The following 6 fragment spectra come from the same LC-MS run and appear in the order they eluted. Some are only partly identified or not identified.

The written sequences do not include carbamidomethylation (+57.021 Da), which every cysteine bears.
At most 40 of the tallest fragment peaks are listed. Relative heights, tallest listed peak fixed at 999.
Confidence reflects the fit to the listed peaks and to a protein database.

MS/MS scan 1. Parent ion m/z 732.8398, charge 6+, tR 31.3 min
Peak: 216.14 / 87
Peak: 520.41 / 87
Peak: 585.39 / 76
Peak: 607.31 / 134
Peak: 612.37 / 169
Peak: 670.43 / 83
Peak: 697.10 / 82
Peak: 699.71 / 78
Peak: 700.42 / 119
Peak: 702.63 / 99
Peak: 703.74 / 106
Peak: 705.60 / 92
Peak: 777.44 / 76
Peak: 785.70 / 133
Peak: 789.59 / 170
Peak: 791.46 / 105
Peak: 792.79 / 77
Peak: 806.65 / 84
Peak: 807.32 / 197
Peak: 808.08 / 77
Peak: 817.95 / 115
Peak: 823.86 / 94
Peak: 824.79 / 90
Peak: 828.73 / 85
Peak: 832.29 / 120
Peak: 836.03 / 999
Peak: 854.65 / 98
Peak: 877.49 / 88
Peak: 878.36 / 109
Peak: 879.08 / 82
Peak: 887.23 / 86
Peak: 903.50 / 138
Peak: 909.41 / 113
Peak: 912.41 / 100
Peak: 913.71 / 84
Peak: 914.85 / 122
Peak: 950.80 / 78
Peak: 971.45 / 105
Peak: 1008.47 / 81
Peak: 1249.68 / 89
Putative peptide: unassigned
Observed mass: 4390.995 Da

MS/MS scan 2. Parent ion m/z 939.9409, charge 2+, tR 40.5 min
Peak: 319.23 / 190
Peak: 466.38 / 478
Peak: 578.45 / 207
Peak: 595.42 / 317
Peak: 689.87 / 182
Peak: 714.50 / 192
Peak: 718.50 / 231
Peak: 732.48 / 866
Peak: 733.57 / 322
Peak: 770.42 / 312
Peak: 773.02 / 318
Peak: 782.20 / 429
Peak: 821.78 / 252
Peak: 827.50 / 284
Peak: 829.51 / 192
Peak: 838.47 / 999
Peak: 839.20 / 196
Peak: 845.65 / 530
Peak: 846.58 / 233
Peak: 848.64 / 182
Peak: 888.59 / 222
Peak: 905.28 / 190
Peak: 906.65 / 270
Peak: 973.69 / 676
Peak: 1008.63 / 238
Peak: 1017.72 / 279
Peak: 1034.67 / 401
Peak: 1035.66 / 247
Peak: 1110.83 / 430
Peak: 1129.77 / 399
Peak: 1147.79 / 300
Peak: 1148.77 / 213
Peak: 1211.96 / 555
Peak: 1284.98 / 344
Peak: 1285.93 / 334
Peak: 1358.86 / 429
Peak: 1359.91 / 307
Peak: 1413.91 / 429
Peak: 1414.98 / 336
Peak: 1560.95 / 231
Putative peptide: NSDGFFTHKLHEFDGK (confident)
Elemental formula: C85H119N23O26
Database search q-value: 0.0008
Observed mass: 1877.867 Da
Peak identities: 319.23 y3; 466.38 y4; 578.45 y5-17; 595.42 y5; 714.50 y6-18; 732.48 y6; 733.57 y6 13C; 782.20 y13^2; 845.65 y7; 846.58 y7 13C; 888.59 b8-18; 906.65 b8; 973.69 y8; 1017.72 b9-17; 1034.67 b9; 1035.66 b9 13C; 1110.83 y9; 1129.77 b10-18; 1147.79 b10; 1148.77 b10 13C; 1211.96 y10; 1358.86 y11; 1359.91 y11 13C; 1413.91 b12; 1414.98 b12 13C; 1560.95 b13

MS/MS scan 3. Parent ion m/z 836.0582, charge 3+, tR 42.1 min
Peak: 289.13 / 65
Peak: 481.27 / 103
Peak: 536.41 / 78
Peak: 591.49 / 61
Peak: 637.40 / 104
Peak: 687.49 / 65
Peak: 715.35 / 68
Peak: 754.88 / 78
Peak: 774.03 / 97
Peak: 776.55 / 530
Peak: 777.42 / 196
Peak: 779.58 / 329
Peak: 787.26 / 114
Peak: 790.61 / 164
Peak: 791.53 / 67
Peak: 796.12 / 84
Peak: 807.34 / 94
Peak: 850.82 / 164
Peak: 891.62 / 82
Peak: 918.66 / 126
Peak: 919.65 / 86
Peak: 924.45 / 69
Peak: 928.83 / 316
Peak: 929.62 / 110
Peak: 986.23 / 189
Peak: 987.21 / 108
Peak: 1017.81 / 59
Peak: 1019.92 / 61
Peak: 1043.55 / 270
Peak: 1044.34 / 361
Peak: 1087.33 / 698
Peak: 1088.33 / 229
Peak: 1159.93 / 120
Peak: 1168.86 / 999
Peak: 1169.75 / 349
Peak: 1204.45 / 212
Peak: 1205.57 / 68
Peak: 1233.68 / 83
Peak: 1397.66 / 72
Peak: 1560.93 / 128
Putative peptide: VAYSDDGVTWTEYKDPETSKSK (confident)
Elemental formula: C110H164N26O41
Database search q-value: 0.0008
Observed mass: 2505.153 Da
Peak identities: 536.41 b5; 776.55 y7; 777.42 y7 13C; 779.58 y20^3; 807.34 b8; 850.82 y14^2; 891.62 y8 or y15-17^2; 928.83 y16^2; 986.23 y17^2; 1043.55 y18^2; 1087.33 y19^2; 1159.93 y20-18^2 or y20-17^2; 1168.86 y20^2; 1204.45 y21^2

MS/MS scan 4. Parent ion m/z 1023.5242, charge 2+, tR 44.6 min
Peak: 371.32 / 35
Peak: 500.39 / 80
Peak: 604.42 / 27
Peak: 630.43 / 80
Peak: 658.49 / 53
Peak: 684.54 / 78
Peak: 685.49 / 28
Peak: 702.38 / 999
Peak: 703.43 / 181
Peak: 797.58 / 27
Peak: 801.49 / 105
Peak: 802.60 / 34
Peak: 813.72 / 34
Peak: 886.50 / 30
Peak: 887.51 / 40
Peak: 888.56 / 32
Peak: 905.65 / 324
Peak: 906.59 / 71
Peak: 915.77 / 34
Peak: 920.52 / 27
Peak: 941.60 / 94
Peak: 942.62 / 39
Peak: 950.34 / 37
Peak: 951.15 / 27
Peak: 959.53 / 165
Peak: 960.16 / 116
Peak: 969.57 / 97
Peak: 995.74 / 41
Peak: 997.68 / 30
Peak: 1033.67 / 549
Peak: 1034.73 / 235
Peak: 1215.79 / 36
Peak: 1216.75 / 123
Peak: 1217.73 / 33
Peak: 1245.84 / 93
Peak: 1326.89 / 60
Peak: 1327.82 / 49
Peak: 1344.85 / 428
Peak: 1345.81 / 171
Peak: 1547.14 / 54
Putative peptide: TRLESDVPDLREIGSSGSK (probable)
Elemental formula: C84H144N26O33
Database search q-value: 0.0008
Observed mass: 2045.034 Da
Peak identities: 371.32 b3; 500.39 b4; 684.54 b6-18; 702.38 b6; 703.43 b6 13C; 801.49 b7; 802.60 b7 13C; 920.52 y9; 941.60 b18-18^2; 1033.67 y10; 1034.73 y10 13C; 1245.84 y12; 1326.89 y13-18; 1344.85 y13; 1345.81 y13 13C

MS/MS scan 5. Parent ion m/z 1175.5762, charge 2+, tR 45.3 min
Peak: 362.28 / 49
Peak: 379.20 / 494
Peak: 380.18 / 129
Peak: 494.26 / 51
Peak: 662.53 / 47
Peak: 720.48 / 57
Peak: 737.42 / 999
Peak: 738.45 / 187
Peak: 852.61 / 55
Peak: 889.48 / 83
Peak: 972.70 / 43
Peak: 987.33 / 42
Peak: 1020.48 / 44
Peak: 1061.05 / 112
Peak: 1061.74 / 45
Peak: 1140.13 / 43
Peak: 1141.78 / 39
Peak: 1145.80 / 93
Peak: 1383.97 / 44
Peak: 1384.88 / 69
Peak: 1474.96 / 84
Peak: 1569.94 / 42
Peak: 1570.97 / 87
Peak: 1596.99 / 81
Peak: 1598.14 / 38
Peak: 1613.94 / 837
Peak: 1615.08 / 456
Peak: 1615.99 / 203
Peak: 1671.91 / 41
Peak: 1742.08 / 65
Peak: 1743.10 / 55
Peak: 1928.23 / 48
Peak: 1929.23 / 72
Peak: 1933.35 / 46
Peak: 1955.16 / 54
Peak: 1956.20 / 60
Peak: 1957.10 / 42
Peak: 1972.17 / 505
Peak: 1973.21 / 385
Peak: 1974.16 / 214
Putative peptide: TEKGGWTVIQNRQDGSVDFGR (probable)
Elemental formula: C100H156N32O34
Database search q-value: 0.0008
Observed mass: 2349.138 Da
Peak identities: 362.28 y3-17; 379.20 y3; 380.18 y3 13C; 494.26 y4; 662.53 y6-18; 720.48 y7-17; 737.42 y7; 738.45 y7 13C; 852.61 y8; 972.70 b9; 1474.96 y13-17; 1596.99 b14-17; 1598.14 b14-17 13C; 1613.94 b14; 1615.08 b14 13C; 1955.16 b18-17; 1956.20 b18-17 13C; 1972.17 b18; 1973.21 b18 13C

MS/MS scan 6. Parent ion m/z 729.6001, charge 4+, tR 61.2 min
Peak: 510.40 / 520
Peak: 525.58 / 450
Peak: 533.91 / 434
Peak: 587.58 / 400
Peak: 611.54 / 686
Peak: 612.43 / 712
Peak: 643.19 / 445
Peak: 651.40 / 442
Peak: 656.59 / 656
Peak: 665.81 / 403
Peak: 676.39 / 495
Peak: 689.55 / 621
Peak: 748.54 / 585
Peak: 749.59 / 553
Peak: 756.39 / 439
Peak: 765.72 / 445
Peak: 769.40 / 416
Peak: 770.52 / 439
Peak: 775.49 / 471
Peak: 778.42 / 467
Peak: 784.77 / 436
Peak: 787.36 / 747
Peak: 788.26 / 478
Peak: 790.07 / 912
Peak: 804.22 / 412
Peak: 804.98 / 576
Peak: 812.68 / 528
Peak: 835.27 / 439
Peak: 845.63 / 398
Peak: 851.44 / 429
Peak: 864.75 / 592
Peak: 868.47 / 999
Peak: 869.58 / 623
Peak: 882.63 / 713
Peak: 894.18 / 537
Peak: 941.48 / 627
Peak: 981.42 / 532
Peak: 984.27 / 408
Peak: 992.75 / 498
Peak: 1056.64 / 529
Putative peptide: unassigned
Observed mass: 2914.371 Da

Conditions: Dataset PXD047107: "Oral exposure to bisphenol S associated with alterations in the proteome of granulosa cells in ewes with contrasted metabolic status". Sample species: Ovis aries. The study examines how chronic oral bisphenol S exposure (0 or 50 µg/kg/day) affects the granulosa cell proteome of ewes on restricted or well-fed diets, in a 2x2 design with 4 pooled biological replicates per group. Sample conditions: strain: Ile-de-France; material: granulosa cells from preovulatory follicles; fraction: gel band 2. Protease: trypsin. Instrument for these spectra: LTQ Orbitrap Velos. The fragment scans are low resolution (about ±0.5 m/z).